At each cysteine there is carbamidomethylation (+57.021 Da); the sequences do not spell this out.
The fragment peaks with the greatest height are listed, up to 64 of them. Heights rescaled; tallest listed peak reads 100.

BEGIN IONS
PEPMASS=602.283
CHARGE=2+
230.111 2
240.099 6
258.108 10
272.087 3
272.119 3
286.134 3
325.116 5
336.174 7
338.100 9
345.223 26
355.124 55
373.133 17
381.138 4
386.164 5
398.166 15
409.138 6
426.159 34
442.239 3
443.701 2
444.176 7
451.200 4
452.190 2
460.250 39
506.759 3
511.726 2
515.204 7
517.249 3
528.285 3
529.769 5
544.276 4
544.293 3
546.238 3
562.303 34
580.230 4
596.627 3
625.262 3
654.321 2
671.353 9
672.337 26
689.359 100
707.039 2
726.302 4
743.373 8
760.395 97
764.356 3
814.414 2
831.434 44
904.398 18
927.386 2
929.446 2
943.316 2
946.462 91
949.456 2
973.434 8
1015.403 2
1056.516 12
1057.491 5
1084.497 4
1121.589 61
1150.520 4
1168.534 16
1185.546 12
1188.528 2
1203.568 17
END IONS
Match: EQDAAQTDGLR - confident, 99%
Mods: none; Calculated mass: 1202.5527 Da; Matched intensity: 70%; Measured neutral mass: 1202.551 Da; Residues the ladder does not order: E1-Q2, Q6-T7, G9-R11
Fragment ions:
- 345.22: y3
- 460.25: y4
- 689.36: y6
- 760.40: y7
- 831.43: y8
- 946.46: y9
- 258.11: b2
- 373.13: b3
- 444.18: b4
- 515.20: b5
- 442.24: y4-18
- 544.28: y5-17
- 671.35: y6-18
- 672.34: y6-17
- 336.17: y6-18^2+
- 743.37: y7-17
- 814.41: y8-17
- 929.45: y9-17
- 1056.52: y10-18
- 1057.49: y10-17
- 240.10: b2-18
- 355.12: b3-18
- 426.16: b4-18
- 625.26: b6-18
- 726.30: b7-18
- 230.11: a2
- 386.16: int(QDAA)

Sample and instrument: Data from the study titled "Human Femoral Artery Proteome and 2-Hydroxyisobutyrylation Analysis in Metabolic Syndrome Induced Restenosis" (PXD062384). The sample was obtained from Homo sapiens. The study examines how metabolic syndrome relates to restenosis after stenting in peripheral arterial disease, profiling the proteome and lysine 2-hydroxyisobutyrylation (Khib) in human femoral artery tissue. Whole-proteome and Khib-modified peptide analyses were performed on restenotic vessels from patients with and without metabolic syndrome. Proteolytic enzyme: trypsin. Tandem mass spectra were obtained on timsTOF Pro. Multiply charged fragments may be listed at their singly charged m/z, since the data were charge-deconvoluted.